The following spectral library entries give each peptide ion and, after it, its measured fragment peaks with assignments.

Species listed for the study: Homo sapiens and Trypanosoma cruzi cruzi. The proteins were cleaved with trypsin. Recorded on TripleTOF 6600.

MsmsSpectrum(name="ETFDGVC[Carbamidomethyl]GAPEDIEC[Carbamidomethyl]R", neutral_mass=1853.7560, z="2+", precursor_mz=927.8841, mz_array=[120.081,129.103,138.055,204.083,213.089,320.133,335.146,342.135,366.138,391.202,409.242,464.194,502.231,520.243,532.207,550.211,577.267,585.274,621.289,631.274,649.285,655.313,679.290,683.309,692.308,695.351,728.391,821.337,915.453,918.398,937.379,989.432,1046.454,1189.473,1206.489,1305.550,1362.576,1389.693,1390.690,1477.614], intensity_array=[127,110,268,190,159,142,95,99,101,95,200,158,127,127,282,95,222,95,110,197,113,126,110,174,148,146,127,95,540,999,127,205,735,192,904,174,392,189,727,285], label=["Imm-F","","","","b2-H2O","","y2","","","","","y3","","","b5-H2O","b5","y4","","a6","b6-H2O","b6","","","","y5","","","y6","","y7","b9","y8","y9","y10-NH3","y10","y11","y12","","","y13"])
Confidence: high

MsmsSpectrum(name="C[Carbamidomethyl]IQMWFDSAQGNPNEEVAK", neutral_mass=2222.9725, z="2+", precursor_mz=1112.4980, mz_array=[136.076,138.055,168.065,204.087,218.148,246.128,266.128,274.111,366.138,401.187,402.182,446.228,465.212,470.188,533.220,569.241,575.289,585.230,691.306,719.307,767.344,786.411,812.370,866.385,900.425,921.403,957.451,1068.487,1085.519,1156.569,1243.587,1261.569,1324.578,1351.596,1358.629,1438.615,1488.677,1721.734,2224.979,2706.211], intensity_array=[127,257,153,472,137,400,129,401,158,120,999,164,122,128,456,108,105,108,181,255,113,774,146,165,201,107,607,188,236,367,474,105,109,308,631,146,164,152,111,445], label=["","","","","y2","a2","","","","","b3","","","int(PNEE)","b4","","","","a5","b5","","y7","","b6","y8","","y9","y10-NH3","y10","y11","y12","","","","y13","b12","y14-NH3","","",""])
Confidence: high

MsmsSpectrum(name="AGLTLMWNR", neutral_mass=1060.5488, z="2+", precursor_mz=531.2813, mz_array=[103.076,117.082,120.078,133.084,136.074,143.117,147.103,175.115,187.143,197.129,215.141,242.151,243.128,254.150,272.151,289.163,297.185,310.217,325.190,343.197,410.276,428.286,438.273,456.247,458.231,475.243,522.274,574.326,606.282,610.298,611.298,719.365,724.371,802.405,820.413,830.405,933.467,933.486,990.517,1044.537], intensity_array=[537,39,49,78,51,45,301,65,121,85,115,135,42,39,52,67,39,45,173,162,76,62,97,68,59,500,121,40,999,68,152,856,36,61,972,36,55,45,59,55], label=["","","","","","","","","int(LT-CO)","int(LT-H2O)","int(LT)","b3","","","","y2","","","b4-H2O","b4","","","b5-H2O","","","y3","precursor-H2O^2","","y4","","","y5","","y6-H2O","y6","","","","y8",""])
Confidence: high

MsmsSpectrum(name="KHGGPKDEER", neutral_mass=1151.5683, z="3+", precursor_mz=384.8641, mz_array=[110.073,129.101,138.066,175.118,195.089,226.158,231.127,245.092,249.139,252.104,253.945,304.161,335.182,342.165,366.189,373.191,378.863,380.213,432.231,433.204,444.215,460.232,504.248,513.757,548.231,558.209,574.269,584.264,676.322,721.328,773.372,773.413,830.396,850.370,887.427,1006.479,1024.480,1034.469,1135.553,1153.584], intensity_array=[141,403,23,100,66,23,76,20,23,23,23,179,23,52,20,23,27,29,20,151,470,21,32,20,434,20,20,20,59,23,32,27,97,27,133,52,999,29,161,64], label=["Imm-H","","","y1","int(HG)","","","","b2-NH3","","","y2","","y9^3","","","precursor-H2O^3","","","y3","y8^2","b5-NH3","","","y4","","","","y5","","y6","","y7","","y8","y9-H2O","y9","","",""])
Confidence: high